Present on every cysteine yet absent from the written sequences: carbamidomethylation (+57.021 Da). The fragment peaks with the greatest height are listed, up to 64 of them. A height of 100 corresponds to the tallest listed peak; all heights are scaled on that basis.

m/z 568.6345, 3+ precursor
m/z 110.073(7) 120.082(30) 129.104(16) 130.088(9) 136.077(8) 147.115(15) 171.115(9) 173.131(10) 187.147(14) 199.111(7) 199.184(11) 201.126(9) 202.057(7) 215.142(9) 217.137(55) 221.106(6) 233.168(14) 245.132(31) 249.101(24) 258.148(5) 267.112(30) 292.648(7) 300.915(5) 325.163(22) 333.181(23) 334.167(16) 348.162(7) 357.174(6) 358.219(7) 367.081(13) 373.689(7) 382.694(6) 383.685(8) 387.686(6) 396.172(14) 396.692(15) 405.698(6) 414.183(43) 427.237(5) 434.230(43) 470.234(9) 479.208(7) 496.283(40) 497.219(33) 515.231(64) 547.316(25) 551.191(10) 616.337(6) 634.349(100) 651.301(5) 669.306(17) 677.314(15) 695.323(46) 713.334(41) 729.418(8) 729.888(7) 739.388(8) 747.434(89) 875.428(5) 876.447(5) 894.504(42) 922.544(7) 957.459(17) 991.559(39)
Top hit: EHFTPTPFLSLTGEK
Match confidence: confident
Modified residues: none | Chemical formula: C79H118N18O24 | Calculated monoisotopic mass: 1702.8566 Da | Intensity explained: 81% | Species: Carnobacterium maltaromaticum | Stretches of unproven order: E1-H2, P5-T6, G13-E14
Peaks accounted for: 147.115 y1, 333.181 y3, 434.230 y4, 547.316 y5, 634.349 y6, 747.434 y7, 894.504 y8, 991.559 y9, 496.283 y9++, 267.112 b2, 414.183 b3, 515.231 b4, 713.334 b6, 357.174 b6++, 405.698 b7++, 957.459 b8, 129.104 y1-H2O, 130.088 y1-NH3, 258.148 y2-H2O, 616.337 y6-H2O, 729.418 y7-H2O, 249.101 b2-H2O, 396.172 b3-H2O, 497.219 b4-H2O, 695.323 b6-H2O, 348.162 b6-H2O++, 396.692 b7-H2O++, 171.115 int. TP-CO, 173.131 int. LS-CO, 187.147 int. LT-CO, 199.111 int. TP, 201.126 int. LS, 215.142 int. LT, 217.137 int. PF-CO, 245.132 int. PF, 358.219 int. PFL, 110.073 imm(H), 120.082 imm(F)

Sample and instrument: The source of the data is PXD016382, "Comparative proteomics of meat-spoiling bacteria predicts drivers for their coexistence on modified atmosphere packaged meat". Sample conditions: material: bacterial cells; medium: meat simulation medium; time: exponential growth phase. The proteins were cleaved with trypsin. Fragmentation was carried out by HCD, with Q Exactive HF-X as the instrument.